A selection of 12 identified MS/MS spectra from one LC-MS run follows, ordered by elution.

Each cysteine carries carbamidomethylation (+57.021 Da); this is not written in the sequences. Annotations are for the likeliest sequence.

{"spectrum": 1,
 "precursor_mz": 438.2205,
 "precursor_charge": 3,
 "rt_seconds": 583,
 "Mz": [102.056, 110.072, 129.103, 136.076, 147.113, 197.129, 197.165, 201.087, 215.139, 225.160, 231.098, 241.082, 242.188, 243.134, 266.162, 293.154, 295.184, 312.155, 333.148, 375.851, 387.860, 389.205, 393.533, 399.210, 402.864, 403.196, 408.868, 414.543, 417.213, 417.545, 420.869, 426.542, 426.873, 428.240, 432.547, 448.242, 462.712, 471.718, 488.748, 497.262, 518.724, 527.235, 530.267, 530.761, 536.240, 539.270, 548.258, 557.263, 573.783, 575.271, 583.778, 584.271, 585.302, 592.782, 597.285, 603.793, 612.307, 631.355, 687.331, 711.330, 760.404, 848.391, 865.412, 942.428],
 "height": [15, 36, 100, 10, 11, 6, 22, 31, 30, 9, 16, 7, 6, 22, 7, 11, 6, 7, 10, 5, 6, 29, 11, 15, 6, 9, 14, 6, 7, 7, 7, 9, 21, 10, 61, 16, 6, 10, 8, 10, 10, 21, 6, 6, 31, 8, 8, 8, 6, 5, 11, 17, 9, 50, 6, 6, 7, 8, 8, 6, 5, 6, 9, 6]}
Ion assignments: parent-NH3 3+ at 432.55, y10 2+ at 592.78, imm. H at 110.07, y9 2+ at 536.24, y2-H2O at 201.09, int LE-CO at 215.14, int LE at 243.13, y9-H2O 2+ at 527.24, y10-NH3 2+ at 584.27, int TE at 231.10, y4 at 448.24, imm. E at 102.06, y5 2+ at 293.15, y10-H2O 2+ at 583.78, b8 2+ at 497.26, y8 2+ at 471.72, y5 at 585.30, b2-NH3 at 225.16, b7 at 865.41, b8-NH3 2+ at 488.75, b9-NH3 2+ at 539.27, b10 2+ at 612.31, int HK at 266.16, y8-H2O 2+ at 462.71, b2 at 242.19, y8 at 942.43, b7-NH3 at 848.39, b6-NH3 at 711.33, b10-NH3 2+ at 603.79, b5-NH3 at 597.29
Peptide call: KLEENNHKTEA
Probability correct: 0.99

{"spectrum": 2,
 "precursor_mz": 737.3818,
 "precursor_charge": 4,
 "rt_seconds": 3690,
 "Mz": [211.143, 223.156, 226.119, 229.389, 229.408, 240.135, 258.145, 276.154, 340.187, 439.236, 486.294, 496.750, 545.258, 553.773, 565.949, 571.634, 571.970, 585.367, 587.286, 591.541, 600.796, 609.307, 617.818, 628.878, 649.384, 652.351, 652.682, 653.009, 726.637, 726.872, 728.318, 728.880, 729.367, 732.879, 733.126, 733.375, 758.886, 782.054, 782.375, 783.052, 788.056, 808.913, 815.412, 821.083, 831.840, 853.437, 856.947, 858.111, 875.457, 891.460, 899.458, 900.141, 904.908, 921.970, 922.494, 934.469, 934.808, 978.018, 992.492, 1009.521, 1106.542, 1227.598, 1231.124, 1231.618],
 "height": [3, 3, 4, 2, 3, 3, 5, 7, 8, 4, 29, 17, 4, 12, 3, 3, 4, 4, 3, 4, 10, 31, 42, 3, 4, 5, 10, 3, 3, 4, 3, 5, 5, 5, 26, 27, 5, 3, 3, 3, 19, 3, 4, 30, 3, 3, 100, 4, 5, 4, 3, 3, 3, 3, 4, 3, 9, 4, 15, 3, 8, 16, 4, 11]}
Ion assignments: y15 2+ at 856.95, b10 2+ at 617.82, b10-NH3 2+ at 609.31, b21 3+ at 821.08, y4 at 486.29, parent-NH3 4+ isotope at 733.38, parent-NH3 4+ at 733.13, b20 3+ at 788.06, b8 2+ at 496.75, b8 at 992.49, b9 2+ at 553.77, b21 2+ isotope at 1231.62, y17 3+ isotope at 652.68, b9 at 1106.54, int PLE at 340.19, y2 at 276.15, y2-H2O at 258.15, parent-H2O 4+ at 732.88, y13 2+ at 758.89, y17 3+ at 652.35, y5 at 585.37, y15 3+ isotope at 571.97, b5 at 649.38, b21 2+ at 1231.12, b7 2+ at 439.24, y17 2+ at 978.02, b9-NH3 2+ at 545.26, y15 3+ at 571.63, a2 at 223.16, y23 3+ at 899.46, int PL at 211.14, b22 3+ at 853.44
Peptide call: HIRLENNDNKPVTNSRDTQEVPLEK
Probability correct: 0.90

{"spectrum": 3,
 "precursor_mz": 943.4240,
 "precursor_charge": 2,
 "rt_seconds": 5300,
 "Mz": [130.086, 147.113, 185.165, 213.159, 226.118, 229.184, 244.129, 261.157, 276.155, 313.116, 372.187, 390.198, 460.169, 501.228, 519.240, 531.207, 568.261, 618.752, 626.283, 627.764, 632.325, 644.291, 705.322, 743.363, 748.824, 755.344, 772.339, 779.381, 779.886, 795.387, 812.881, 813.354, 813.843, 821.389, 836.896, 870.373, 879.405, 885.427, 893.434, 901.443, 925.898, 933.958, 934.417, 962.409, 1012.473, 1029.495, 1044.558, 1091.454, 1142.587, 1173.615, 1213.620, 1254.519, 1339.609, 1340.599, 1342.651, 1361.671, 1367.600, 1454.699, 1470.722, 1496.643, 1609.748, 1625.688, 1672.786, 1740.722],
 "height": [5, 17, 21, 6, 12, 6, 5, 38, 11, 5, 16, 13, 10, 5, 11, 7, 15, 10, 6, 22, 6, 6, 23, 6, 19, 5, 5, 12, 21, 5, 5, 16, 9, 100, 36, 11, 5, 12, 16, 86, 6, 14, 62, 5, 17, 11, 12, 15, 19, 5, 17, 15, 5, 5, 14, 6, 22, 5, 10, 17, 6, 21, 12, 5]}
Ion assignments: y13 2+ at 821.39, parent-H2O 2+ at 934.42, y2 at 261.16, b11 at 1367.60, b10 2+ at 627.76, b13 at 1625.69, b12 2+ at 748.82, y1 at 147.11, b12 at 1496.64, y3-H2O at 372.19, b13 2+ at 813.35, b10 at 1254.52, b9 at 1091.45, y3 at 390.20, b14 2+ at 870.37, y4 at 519.24, b10-H2O 2+ at 618.75, y5 at 632.33, y1-NH3 at 130.09, y13-NH3 2+ at 812.88, y6 at 795.39, y2-NH3 at 244.13, b8 at 962.41, y4-H2O at 501.23, a11 at 1339.61
Peptide call: EDHGRGYFEYIEENK
Probability correct: 0.99

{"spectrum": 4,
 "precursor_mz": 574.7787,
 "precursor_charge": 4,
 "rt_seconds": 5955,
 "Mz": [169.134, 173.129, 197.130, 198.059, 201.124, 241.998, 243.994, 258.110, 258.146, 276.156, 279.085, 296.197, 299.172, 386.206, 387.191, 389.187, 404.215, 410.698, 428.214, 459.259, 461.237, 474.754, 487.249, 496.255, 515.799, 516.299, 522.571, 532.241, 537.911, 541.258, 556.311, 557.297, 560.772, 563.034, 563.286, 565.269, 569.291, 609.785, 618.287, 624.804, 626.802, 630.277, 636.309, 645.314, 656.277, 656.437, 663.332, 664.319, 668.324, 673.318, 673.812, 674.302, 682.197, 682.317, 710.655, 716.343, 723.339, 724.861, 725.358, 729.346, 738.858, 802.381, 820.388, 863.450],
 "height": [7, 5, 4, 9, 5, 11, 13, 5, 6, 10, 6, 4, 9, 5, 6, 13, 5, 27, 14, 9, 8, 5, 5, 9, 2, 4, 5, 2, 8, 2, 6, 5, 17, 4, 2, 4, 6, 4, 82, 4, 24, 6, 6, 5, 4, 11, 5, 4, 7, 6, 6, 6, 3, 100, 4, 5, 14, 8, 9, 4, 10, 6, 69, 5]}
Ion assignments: b11 2+ at 682.32, b10 2+ at 618.29, y7 at 820.39, y7 2+ at 410.70, b9 2+ at 560.77, y6 at 723.34, b6 2+ at 389.19, b12 2+ at 738.86, b8 2+ at 496.26, y5 at 636.31, b11-H2O 2+ at 673.32, y7-H2O at 802.38, int SL at 201.12, b8-H2O 2+ at 487.25, int SL-CO at 173.13, b5-NH3 at 645.31
Peptide call: DRRYADLTEDQLPSCESLK
Probability correct: 0.90

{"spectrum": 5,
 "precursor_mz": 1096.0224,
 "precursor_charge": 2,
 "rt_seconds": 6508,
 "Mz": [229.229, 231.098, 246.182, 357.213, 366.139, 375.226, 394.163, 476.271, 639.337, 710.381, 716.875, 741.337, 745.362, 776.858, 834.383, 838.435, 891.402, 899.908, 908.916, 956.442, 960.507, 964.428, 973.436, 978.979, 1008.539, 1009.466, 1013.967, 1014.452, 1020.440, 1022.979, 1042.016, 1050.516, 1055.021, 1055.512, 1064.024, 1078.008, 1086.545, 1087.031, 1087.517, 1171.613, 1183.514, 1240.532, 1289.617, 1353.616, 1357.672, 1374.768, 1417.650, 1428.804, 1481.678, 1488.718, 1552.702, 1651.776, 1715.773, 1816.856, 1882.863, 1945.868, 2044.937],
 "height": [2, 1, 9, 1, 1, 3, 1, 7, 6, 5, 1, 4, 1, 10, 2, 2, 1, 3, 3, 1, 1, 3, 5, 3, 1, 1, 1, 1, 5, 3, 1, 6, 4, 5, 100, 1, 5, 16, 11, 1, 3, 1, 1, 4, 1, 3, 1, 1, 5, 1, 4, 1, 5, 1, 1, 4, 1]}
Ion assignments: parent-CH4SO 2+ at 1064.02, parent-H2O 2+ at 1087.03, parent-NH3 2+ at 1087.52, b15 2+ at 776.86, y2 at 246.18, y4 at 476.27, y5 at 639.34, b14 at 1481.68, b10 at 1020.44, y6 at 710.38, b16 at 1715.77, b18 2+ at 973.44, b14 2+ at 741.34, b13 at 1353.62, b18 at 1945.87, b15 at 1552.70, b11 at 1183.51, y3 at 375.23, b18-H2O 2+ at 964.43, b17 2+ at 908.92, b17-H2O 2+ at 899.91, b19 2+ at 1022.98, y18 2+ at 978.98, b8 at 834.38, y7 at 838.44, b13-CH4SO at 1289.62, b15-CH4SO at 1488.72, y9 at 1008.54, y3-H2O at 357.21, y10 at 1171.61, b9 at 891.40, b12 at 1240.53, b16-CH4SO at 1651.78, b10-CH4SO at 956.44, b19-NH3 2+ at 1014.45, y12 at 1357.67, b19 at 2044.94, b19-H2O 2+ at 1013.97, int YTE at 394.16, int TE at 231.10
Peptide call: M[Oxidation]SGSGRELGEYGLQAYTEVK
Probability correct: 0.99

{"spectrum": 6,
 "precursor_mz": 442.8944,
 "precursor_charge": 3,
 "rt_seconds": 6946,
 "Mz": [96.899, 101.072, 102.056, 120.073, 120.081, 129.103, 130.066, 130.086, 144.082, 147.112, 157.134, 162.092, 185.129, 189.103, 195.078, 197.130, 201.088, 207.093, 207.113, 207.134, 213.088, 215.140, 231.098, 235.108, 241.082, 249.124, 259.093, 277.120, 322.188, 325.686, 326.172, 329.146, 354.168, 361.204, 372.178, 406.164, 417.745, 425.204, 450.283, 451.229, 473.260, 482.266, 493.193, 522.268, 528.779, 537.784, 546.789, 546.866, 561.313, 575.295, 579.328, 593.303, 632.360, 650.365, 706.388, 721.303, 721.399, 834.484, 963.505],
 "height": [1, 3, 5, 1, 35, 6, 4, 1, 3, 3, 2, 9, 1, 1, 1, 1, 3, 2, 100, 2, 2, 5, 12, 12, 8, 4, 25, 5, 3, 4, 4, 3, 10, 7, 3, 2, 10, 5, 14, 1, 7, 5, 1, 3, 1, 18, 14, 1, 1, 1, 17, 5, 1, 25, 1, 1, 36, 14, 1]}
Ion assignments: a2 at 207.11, y6 at 721.40, imm. F at 120.08, y5 at 650.37, int EE at 259.09, y9-H2O 2+ at 537.78, y4 at 579.33, y9 2+ at 546.79, y3 at 450.28, y7 at 834.48, b2 at 235.11, int EE-CO at 231.10, y7 2+ at 417.75, int EEI-H2O at 354.17, int EE-H2O at 241.08, y8-H2O 2+ at 473.26, y6 2+ at 361.20, y1-H2O at 129.10, int FE at 277.12, imm. E at 102.06, y8 2+ at 482.27, y5 2+ at 325.69, int FE-CO at 249.12, int EEI at 372.18, int AE at 201.09, y1 at 147.11, int FEE at 406.16, int IA-CO at 157.13, b4 at 493.19, y1-NH3 at 130.09, y4-H2O at 561.31, int IA at 185.13, y5-H2O at 632.36
Peptide call: SFEEIAAEFRK
Probability correct: 0.99

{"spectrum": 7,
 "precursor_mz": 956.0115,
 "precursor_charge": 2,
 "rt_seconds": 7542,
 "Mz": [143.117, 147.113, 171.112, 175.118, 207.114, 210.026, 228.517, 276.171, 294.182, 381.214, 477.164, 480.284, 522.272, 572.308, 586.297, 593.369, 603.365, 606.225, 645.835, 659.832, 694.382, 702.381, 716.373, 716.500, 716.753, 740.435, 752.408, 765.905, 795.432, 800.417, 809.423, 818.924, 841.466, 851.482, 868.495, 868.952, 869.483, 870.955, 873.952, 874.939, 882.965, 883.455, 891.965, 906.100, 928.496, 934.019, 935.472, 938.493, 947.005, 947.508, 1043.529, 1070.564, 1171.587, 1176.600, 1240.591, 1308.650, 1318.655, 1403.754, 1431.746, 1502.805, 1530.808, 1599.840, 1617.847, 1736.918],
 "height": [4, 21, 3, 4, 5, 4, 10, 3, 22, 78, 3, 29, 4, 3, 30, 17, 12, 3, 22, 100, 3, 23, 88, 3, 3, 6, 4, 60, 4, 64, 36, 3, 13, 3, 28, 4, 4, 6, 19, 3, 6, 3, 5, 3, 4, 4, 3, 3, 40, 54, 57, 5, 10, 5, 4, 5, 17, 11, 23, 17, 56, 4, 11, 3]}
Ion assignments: b11 2+ at 659.83, b12 2+ at 716.37, y3 at 381.21, b14-H2O 2+ at 800.42, b13 2+ at 765.91, b9 at 1043.53, b13 at 1530.81, parent-NH3 2+ at 947.51, parent-H2O 2+ at 947.01, b14 2+ at 809.42, b10 2+ at 586.30, y4 at 480.28, y7 at 868.50, b12 at 1431.75, y11-H2O 2+ at 645.84, y2 at 294.18, y1 at 147.11, b15-H2O 2+ at 873.95, b11 at 1318.66, a13 at 1502.81, y5 at 593.37, b7 at 841.47, b5 at 603.37, a12 at 1403.75, b14 at 1617.85, b10 at 1171.59, y6 at 740.44, b15 2+ at 882.97, y14 2+ at 870.96, y9 at 1070.56, y11 at 1308.65, b14-H2O at 1599.84, a2 at 143.12, b9 2+ at 522.27, b8 at 928.50, y7-NH3 at 851.48, y2-H2O at 276.17, b2 at 171.11
Peptide call: GILYRTHSDQFLVSFK
Probability correct: 0.99

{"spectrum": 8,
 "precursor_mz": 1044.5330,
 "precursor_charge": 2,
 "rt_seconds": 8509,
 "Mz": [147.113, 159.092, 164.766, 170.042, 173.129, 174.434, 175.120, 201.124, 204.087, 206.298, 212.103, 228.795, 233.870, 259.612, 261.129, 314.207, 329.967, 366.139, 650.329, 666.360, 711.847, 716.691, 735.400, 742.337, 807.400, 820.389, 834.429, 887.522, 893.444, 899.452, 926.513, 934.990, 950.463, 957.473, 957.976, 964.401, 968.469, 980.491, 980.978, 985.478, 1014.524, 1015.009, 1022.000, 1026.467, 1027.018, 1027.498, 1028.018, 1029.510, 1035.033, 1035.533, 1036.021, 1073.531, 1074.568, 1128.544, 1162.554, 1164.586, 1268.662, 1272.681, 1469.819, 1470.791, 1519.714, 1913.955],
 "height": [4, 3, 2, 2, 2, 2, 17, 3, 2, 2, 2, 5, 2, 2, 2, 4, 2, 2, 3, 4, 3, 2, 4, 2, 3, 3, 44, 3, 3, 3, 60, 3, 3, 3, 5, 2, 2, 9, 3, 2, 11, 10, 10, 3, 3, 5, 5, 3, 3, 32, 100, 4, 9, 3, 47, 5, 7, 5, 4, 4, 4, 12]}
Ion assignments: parent-NH3 2+ at 1036.02, y7 at 926.51, b10 at 1162.55, y14 2+ at 834.43, parent-H2O 2+ at 1035.53, y1 at 175.12, b16 at 1913.96, y16 2+ at 980.49, y10 at 1268.66, b16 2+ isotope at 957.98, y5 at 666.36, int IS at 201.12, b7 at 820.39, b12 2+ at 711.85, b9-H2O at 1029.51, b15 2+ at 893.44, b16 2+ at 957.47, int IS-CO at 173.13
Peptide call: KYEGGRELNDFISYLQR
Probability correct: 0.90

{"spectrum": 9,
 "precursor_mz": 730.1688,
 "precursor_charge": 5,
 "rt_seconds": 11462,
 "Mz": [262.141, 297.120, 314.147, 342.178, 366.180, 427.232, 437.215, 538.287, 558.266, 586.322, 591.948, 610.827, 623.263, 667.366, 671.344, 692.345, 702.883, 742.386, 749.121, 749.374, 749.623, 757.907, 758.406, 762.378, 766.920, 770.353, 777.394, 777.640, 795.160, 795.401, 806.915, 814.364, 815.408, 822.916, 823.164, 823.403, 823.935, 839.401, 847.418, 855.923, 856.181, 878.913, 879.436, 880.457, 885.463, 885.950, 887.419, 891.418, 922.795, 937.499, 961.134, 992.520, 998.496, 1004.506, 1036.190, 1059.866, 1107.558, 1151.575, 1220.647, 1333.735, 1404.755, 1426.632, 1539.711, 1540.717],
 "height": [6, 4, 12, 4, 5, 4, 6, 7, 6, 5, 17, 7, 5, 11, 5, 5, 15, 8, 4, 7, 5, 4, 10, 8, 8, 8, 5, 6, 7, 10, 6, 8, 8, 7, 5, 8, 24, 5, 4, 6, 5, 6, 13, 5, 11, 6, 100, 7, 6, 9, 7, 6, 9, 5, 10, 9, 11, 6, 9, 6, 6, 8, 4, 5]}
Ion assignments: y14 2+ at 887.42, y14 3+ at 591.95, int NQA at 314.15, y27 3+ at 1036.19, y28 3+ at 1059.87, y26 3+ at 998.50, b18 2+ at 937.50, y11 at 1426.63, y6 at 762.38, y7 at 891.42, y4 at 538.29, y2 at 262.14, int DLHA at 437.22, y9 at 1151.58, y14-NH3 2+ at 878.91, y12 isotope at 1540.72, int PHLCD at 623.26, int DLH at 366.18, y8 at 1004.51, y12 at 1539.71, b15-NH3 2+ at 757.91, b3 at 342.18, int LNQA at 427.23
Peptide call: NLNQALLDLHALGSARADPHLCDFLESHYLDK
Probability correct: 0.90

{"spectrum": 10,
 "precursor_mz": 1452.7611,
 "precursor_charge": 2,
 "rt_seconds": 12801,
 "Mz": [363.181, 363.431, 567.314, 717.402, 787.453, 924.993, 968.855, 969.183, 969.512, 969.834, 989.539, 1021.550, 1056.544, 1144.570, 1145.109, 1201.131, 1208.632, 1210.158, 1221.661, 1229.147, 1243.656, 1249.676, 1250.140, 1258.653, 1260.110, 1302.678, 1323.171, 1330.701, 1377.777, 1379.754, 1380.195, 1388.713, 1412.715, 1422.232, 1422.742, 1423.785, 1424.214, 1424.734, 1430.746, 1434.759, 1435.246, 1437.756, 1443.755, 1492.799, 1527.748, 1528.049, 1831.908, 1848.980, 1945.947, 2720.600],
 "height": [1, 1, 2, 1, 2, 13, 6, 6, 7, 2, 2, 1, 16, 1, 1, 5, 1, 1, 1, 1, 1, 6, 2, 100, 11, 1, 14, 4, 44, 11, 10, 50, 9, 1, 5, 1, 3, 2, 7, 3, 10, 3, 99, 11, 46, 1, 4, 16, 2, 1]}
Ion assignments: b23 2+ at 1258.65, parent-H2O 2+ at 1443.76, b14 at 1527.75, y12 at 1377.78, b10 at 1056.54, y16 at 1848.98, b24 2+ at 1323.17, y16 2+ at 924.99, y13 at 1492.80, b13 at 1412.72, b22 2+ at 1201.13, y24 2+ at 1330.70, int PLQID at 567.31, b23-NH3 2+ at 1250.14, y7 at 787.45, y11 at 1221.66, b21 2+ at 1144.57, y9 at 1021.55
Peptide call: IMGTSPLQIDRAEDRSIFSAVLDELK
Probability correct: 0.90

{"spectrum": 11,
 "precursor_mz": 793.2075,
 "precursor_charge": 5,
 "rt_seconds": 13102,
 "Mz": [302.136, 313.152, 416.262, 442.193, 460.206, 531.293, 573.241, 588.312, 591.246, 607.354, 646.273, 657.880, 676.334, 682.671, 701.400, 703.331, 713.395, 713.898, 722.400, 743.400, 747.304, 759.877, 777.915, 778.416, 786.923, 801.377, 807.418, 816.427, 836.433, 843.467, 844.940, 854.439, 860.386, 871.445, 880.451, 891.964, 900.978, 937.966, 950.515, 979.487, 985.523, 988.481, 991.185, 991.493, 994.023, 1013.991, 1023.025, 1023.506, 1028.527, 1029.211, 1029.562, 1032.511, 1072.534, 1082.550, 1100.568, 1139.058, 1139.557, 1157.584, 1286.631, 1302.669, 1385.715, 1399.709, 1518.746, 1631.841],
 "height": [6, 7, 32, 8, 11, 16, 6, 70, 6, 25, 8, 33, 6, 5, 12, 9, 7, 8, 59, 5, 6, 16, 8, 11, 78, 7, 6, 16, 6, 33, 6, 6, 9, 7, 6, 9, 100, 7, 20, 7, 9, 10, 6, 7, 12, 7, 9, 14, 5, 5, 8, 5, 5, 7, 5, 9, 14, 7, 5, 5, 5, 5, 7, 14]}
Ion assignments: y17 2+ at 900.98, y15 2+ at 786.92, y6 at 588.31, y14 2+ at 722.40, y16 2+ at 843.47, y13 2+ at 657.88, y4 at 416.26, y12 2+ at 607.35, y18 2+ at 950.52, y5 at 531.29, b15 2+ at 816.43, b14 2+ at 759.88, b20-NH3 2+ at 1023.51, b15 at 1631.84, b22 2+ isotope at 1139.56, y19 2+ at 994.02, y7 at 701.40, b5 at 460.21, y15-NH3 2+ at 778.42, b19 2+ at 988.48, b13 2+ at 703.33, y17-H2O 2+ at 891.96, b9-H2O at 860.39, y19-NH3 2+ at 985.52, b22 2+ at 1139.06, b5-H2O at 442.19, y14-NH3 2+ at 713.90, y15-H2O 2+ at 777.92, b4-H2O at 313.15, b14 at 1518.75, b10 at 991.49, b18 2+ at 937.97, y23-NH3 2+ at 1157.58, b17-H2O 2+ at 871.45, y14-H2O 2+ at 713.40, b19-H2O 2+ at 979.49, int TAE at 302.14, b6 at 591.25, y28 3+ at 991.19, b15-H2O 2+ at 807.42, b6-H2O at 573.24, b16 2+ at 844.94, b17 2+ at 880.45, b8-H2O at 747.30, b21-H2O 2+ at 1072.53
Peptide call: TGTAEMSSILEERILGADTSVDLEETGRVLSIGDGIAR
Probability correct: 0.99

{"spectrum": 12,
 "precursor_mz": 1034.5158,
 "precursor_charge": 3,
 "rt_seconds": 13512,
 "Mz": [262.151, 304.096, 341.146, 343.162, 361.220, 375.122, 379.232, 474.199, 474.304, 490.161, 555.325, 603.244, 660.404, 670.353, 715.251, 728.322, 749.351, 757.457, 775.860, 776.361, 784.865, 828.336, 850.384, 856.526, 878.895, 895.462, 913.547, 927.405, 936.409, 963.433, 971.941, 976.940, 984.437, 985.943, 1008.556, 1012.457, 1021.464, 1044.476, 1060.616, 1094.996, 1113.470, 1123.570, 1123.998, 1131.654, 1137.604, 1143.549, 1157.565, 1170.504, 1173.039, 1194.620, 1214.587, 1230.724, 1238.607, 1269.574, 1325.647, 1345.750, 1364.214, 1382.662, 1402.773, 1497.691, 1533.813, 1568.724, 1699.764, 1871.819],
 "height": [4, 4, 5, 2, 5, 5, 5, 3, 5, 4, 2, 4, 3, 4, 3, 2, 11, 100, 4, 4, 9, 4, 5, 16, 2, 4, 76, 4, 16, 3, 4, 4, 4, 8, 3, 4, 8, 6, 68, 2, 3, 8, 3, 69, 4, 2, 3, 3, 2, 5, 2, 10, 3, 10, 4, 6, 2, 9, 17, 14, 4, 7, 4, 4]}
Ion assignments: y7 at 757.46, y9 at 913.55, y11 at 1131.65, y10 at 1060.62, y14 at 1402.77, y8 at 856.53, b18 2+ at 936.41, b14 at 1497.69, b14 2+ at 749.35, y12 at 1230.72, b12 at 1269.57, b13 at 1382.66, b15 2+ at 784.87, b20 2+ at 1021.46, b19 2+ at 985.94, b15 at 1568.72, y13 at 1345.75, y7 2+ at 379.23, y4 at 474.30, b16 2+ at 850.38, int PDQ at 341.15, y3 at 361.22, b16 at 1699.76, b20-H2O 2+ at 1012.46, b9 at 984.44, int MGD at 304.10, b19-H2O 2+ at 976.94, b18-H2O 2+ at 927.41, y15 at 1533.81, b8 at 828.34, b18 at 1871.82, b15-H2O 2+ isotope at 776.36, y2 at 262.15, y22 2+ at 1137.60, b15-H2O 2+ at 775.86, b7 at 715.25, b11 at 1170.50, y6 at 660.40, y26 2+ at 1364.21, b21 2+ at 1095.00, int GDVA at 343.16, b23 2+ at 1173.04, b17 2+ at 878.90
Peptide call: GSDDPDQIREGVLDAMGDVAFGVPSVIVSR
Probability correct: 0.99

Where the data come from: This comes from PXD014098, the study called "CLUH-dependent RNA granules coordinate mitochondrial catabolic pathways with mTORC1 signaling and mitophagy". In terms of species, the sample is from Mus musculus. Digest: trypsin. Fragmentation by HCD; spectra measured on Q Exactive.